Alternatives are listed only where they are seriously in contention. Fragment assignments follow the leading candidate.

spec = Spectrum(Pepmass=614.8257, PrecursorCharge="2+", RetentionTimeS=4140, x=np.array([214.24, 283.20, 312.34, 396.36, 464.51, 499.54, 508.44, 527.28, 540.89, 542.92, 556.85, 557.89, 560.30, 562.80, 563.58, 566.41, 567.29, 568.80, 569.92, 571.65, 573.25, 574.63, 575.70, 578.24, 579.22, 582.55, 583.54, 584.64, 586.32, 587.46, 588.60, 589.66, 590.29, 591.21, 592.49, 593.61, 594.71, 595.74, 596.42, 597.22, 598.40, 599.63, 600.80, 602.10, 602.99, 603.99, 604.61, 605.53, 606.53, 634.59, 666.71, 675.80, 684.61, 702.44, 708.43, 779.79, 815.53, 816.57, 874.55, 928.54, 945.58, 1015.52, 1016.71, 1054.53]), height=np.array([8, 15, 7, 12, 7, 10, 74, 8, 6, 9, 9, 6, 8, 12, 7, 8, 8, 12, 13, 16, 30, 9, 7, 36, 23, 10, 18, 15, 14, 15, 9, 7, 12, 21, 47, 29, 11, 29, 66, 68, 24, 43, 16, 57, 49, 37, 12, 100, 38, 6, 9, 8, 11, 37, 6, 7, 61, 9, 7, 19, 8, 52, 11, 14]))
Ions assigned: 312.34 y2, 573.25 y4, 702.44 y5, 815.53 y6, 928.54 y7, 1015.52 y8, 508.44 y8²⁺, 214.24 b2, 527.28 b5, 1054.53 b9, 283.20 b3-H2O, 396.36 b4-H2O, 605.53 precursor-H2O²⁺, 816.57 y6 isotope, 1016.71 y8 isotope
Assignment: NVSILENFHR
Assignment confidence: secure
Modifications: none
Theoretical neutral mass: 1227.6360 Da
Error: +0.7 ppm
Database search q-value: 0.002
Precursor neutral mass: 1227.637 Da

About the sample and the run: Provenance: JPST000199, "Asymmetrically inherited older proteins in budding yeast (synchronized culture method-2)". Organism of origin: Saccharomyces cerevisiae. Sample conditions: run type: fraction series; material: mother cells; time: one synchronized cell cycle from virgin G1 cells; fraction: 15. The peptides come from proteins digested with trypsin. Measured on LTQ Orbitrap. Fragment masses are of low resolution, good to about 0.5 m/z.